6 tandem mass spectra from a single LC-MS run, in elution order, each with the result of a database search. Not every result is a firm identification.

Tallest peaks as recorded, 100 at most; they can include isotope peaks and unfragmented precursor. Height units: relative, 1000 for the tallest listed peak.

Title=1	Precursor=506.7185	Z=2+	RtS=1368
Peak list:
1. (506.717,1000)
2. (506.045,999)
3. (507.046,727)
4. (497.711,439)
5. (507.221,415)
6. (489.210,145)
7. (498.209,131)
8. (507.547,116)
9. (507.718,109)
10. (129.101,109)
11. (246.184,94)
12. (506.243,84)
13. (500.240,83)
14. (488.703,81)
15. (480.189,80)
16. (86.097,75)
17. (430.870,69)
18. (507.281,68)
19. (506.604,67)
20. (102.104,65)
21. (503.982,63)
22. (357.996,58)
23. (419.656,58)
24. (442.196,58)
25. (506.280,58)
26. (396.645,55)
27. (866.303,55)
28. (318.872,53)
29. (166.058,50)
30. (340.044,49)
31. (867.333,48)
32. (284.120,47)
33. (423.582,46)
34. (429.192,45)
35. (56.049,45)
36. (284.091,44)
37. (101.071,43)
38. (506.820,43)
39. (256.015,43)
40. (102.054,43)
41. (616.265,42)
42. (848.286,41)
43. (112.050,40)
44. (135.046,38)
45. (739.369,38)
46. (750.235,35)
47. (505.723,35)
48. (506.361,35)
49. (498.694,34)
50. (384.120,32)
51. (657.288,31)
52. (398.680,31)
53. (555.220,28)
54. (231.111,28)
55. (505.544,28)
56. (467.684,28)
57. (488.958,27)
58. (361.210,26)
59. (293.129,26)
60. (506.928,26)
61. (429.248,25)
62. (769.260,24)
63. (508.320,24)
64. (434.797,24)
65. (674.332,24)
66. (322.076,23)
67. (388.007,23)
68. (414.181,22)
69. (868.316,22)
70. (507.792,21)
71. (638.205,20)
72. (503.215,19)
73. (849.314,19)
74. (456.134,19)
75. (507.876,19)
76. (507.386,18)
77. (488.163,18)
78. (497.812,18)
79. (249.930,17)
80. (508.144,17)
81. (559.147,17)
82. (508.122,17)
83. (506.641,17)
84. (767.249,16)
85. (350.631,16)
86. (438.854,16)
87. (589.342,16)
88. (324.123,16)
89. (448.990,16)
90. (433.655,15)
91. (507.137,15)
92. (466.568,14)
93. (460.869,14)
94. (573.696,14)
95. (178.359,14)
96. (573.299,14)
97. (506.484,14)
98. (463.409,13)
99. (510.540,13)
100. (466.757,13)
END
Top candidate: no reliable match
Observed mass: 1011.422 Da

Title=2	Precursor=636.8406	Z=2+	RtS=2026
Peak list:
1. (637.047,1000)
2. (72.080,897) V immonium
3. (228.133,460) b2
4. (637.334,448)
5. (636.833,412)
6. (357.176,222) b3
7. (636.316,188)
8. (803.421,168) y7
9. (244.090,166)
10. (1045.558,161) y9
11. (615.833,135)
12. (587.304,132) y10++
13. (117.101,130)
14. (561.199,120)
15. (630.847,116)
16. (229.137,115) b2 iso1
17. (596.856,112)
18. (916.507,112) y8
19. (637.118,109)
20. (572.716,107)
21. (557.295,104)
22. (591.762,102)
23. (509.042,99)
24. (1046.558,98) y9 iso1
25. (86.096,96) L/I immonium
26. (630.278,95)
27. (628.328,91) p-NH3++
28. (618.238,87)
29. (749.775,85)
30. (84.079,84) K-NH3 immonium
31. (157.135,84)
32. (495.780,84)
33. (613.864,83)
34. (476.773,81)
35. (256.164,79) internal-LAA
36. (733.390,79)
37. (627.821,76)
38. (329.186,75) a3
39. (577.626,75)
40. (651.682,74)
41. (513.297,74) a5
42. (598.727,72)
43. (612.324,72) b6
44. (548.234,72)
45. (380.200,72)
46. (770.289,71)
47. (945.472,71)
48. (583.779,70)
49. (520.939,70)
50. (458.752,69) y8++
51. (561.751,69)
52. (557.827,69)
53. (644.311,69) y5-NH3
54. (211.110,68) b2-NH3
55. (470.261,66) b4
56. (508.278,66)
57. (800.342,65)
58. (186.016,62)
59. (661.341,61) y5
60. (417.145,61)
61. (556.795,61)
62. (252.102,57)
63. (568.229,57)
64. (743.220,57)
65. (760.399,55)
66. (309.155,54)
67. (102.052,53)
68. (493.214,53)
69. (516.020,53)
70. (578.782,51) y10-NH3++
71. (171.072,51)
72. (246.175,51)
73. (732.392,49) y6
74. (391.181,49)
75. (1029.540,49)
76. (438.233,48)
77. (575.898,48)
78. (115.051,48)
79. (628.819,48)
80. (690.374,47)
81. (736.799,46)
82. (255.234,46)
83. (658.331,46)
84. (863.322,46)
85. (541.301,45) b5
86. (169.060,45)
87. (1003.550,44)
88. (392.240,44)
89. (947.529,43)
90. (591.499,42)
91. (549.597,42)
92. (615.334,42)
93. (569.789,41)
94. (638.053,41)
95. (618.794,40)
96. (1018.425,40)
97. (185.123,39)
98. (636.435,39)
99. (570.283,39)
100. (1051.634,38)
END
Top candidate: VQELAAEKDVK(carb) (50%); VQELAAEK(carb)DVK (40%)
Same sequence; the site is what is uncertain.
Source protein: Aldo/keto reductase (HFX_1244, I3R3Z7)
Observed mass: 1271.667 Da

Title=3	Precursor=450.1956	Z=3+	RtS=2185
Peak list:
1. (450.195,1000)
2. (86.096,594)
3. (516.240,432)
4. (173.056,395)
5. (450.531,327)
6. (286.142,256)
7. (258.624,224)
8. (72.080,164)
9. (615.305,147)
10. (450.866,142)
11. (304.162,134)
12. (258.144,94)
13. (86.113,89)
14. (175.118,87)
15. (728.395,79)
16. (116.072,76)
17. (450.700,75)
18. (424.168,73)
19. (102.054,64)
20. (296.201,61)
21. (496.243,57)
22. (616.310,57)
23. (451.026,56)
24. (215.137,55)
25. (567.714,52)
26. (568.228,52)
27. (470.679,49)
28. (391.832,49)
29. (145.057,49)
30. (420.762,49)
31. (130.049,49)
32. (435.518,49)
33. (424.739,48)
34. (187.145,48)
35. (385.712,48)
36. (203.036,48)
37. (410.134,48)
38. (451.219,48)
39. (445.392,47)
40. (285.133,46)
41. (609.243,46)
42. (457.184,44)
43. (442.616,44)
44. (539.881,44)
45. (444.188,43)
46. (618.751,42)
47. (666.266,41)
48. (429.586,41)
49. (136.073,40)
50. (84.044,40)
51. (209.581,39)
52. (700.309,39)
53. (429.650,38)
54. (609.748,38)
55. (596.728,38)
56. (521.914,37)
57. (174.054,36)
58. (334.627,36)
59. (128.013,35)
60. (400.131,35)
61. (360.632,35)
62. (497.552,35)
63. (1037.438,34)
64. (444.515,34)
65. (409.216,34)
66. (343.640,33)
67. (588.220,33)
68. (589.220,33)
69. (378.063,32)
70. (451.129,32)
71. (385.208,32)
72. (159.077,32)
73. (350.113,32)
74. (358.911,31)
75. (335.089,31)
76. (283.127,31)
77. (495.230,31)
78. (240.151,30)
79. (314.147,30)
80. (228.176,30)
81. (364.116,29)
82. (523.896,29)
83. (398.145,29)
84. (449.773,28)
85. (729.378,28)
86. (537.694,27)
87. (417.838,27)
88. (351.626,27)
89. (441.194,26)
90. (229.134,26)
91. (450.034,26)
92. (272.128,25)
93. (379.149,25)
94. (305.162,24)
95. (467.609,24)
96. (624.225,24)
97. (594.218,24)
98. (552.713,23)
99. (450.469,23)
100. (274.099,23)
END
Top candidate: not identified
Observed mass: 1347.565 Da

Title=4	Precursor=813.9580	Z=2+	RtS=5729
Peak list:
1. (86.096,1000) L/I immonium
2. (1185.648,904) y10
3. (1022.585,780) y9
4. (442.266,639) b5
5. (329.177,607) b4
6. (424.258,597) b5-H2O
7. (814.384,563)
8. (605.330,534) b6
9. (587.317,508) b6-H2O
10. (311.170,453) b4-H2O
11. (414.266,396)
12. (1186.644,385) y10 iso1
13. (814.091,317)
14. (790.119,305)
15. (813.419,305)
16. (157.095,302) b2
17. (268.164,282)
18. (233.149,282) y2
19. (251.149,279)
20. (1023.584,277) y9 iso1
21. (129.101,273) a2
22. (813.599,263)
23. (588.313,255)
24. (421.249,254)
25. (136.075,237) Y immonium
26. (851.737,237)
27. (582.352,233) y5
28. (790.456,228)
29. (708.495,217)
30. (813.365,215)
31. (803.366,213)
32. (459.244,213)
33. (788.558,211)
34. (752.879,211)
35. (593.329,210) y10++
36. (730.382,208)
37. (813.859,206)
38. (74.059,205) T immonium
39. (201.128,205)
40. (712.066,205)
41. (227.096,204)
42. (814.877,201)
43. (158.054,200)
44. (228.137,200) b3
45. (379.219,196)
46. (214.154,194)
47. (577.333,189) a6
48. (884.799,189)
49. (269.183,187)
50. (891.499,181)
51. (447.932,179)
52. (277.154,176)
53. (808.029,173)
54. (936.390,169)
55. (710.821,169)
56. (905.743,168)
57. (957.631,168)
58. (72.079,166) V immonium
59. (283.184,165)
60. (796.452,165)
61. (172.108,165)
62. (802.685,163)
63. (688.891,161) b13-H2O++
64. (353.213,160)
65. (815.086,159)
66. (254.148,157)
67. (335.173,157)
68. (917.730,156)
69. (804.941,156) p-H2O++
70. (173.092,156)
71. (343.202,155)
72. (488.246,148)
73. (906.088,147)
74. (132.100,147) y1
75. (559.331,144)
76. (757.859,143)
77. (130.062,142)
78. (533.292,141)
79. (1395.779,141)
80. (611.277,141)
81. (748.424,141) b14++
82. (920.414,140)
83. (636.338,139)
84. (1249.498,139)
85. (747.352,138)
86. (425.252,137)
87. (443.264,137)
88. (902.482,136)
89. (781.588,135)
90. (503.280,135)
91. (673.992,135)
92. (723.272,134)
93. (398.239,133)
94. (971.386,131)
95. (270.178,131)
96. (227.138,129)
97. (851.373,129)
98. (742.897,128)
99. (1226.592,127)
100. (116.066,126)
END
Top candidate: GVATLYPETIHIVTL (99%)
Mass error: -0.9 ppm
Source protein: C4-dicarboxylate ABC transporter substrate-binding protein (imp, I3R8S8)
Observed mass: 1625.901 Da

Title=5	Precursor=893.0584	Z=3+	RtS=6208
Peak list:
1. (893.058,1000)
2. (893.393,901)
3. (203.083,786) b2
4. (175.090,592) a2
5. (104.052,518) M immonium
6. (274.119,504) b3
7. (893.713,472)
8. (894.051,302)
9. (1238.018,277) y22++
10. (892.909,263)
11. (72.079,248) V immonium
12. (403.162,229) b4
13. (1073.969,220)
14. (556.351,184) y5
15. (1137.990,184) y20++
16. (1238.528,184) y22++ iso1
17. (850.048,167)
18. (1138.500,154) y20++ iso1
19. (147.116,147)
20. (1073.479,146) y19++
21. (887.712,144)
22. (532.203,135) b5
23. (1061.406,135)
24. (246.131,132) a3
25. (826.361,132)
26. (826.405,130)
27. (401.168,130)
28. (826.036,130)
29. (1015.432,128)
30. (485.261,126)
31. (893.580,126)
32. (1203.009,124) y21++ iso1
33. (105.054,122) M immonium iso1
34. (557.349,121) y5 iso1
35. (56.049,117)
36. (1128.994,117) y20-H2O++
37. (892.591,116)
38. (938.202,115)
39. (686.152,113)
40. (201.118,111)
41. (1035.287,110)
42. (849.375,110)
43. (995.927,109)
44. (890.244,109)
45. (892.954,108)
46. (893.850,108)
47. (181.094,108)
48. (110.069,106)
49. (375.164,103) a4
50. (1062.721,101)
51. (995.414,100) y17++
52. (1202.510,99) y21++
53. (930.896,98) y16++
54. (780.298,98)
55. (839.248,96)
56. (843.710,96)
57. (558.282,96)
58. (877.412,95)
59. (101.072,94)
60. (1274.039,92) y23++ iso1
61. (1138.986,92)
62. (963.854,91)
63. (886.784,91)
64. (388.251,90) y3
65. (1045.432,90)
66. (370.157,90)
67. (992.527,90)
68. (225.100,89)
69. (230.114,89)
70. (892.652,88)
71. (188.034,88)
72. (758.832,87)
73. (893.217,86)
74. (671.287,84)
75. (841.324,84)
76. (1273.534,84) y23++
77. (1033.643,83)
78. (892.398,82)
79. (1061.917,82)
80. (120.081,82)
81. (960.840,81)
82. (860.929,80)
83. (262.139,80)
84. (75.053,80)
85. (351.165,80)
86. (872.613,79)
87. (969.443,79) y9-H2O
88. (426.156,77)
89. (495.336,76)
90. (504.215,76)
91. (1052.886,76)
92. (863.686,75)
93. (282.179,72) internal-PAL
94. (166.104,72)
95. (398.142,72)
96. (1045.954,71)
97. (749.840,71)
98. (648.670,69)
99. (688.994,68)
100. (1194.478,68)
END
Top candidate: MAAEEGVEMLVDYVDSDNDPALQK with a potassium ion in place of a proton (+37.956 Da); the site is not settled (40%)
Observed mass: 2676.153 Da

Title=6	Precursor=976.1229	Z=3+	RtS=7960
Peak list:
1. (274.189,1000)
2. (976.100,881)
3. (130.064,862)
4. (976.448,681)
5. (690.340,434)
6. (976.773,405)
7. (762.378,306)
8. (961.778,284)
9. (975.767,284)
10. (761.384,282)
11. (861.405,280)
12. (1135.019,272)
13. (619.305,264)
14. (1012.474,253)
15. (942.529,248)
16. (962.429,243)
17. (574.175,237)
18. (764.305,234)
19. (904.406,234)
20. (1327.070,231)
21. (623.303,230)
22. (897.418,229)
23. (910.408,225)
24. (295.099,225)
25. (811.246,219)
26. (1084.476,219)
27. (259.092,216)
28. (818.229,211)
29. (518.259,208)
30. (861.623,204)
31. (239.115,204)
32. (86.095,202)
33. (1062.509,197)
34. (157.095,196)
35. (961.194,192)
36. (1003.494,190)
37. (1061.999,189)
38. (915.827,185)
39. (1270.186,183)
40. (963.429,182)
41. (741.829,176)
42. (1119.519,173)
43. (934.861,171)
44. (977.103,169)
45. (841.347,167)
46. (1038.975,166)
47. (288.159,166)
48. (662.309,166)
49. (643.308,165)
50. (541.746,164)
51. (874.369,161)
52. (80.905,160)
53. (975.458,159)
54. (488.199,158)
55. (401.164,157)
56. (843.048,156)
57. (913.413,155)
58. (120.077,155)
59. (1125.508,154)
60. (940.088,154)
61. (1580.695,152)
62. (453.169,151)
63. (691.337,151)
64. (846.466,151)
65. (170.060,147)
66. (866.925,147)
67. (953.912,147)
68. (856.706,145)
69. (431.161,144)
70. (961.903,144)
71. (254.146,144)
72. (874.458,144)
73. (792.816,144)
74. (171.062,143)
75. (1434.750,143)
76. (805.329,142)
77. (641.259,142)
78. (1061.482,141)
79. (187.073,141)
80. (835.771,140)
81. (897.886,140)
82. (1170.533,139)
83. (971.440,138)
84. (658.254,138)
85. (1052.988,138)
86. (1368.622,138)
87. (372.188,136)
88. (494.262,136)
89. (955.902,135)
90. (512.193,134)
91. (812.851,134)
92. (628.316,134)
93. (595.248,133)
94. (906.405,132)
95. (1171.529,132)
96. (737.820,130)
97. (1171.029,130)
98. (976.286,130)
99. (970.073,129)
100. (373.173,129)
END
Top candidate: none found
Observed mass: 2925.347 Da

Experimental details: Species: Haloferax mediterranei ATCC 33500. Conditions of this sample: strain: R-4 (ATCC 33500); material: membrane fraction (detergent micelles); genotype: wild type; treatment: anaerobic with 50 mM nitrate (denitrifying); time: 6 days anaerobic incubation; medium: 20% salt water with 0.5% yeast extract; extract: Triton X-100 solubilised membrane proteins; method: reversed-phase peptide LC, positive ESI QTOF, Auto MS/MS. Digested with trypsin. Fragmentation type: CID.